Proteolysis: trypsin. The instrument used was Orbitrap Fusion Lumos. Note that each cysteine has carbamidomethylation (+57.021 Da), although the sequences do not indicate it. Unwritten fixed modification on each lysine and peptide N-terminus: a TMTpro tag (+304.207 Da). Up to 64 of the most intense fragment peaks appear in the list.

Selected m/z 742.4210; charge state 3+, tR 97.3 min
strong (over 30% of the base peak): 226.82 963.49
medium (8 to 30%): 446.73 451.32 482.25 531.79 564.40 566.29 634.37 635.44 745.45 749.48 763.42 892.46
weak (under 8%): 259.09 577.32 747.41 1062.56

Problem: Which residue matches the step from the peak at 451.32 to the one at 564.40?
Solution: The gap equals 113.08 and corresponds to leucine or isoleucine (L/I), which has a residue mass of 113.08.

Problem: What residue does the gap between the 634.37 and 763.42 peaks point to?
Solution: Between the peaks lies a gap of 129.05, matching glutamate (E), for which the residue mass is 129.04.

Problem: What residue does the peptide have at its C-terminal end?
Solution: K, that is, lysine.

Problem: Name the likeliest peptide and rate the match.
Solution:
1. ESIEEAVSEVVNALK [secure]

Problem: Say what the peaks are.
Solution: 259.09 EE internal | 451.32 y1 | 564.40 y2 | 634.37 b3 | 635.44 y3 | 749.48 y4 | 763.42 b4 | 892.46 b5 | 963.49 b6 | 1062.56 b7

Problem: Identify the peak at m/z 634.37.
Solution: The ion observed at m/z 634.37 is b3. It represents the first 3 residues (ESI), charge 1+.